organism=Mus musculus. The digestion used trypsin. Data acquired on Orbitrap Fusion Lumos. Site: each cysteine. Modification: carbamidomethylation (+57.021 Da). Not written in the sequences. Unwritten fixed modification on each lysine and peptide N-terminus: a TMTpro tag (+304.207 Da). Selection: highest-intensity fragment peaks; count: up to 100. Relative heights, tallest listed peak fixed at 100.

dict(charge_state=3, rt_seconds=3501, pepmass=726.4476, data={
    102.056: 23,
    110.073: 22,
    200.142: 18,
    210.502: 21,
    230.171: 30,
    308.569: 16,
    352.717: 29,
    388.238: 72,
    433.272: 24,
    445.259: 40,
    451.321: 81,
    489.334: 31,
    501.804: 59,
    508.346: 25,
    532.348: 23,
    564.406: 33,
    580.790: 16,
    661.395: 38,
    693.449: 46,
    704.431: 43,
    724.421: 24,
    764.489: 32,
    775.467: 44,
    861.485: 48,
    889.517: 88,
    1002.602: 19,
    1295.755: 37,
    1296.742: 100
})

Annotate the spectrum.
y_1 (451.321); y_2 (564.406); y_3 (693.449); y_4 (764.489); b_2 (489.334); b_4 (704.431); b_5 (775.467); b_6 (889.517); b_7 (1002.602); immonium E (102.056)

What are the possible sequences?
- LASQANIAQVLAELK - 99%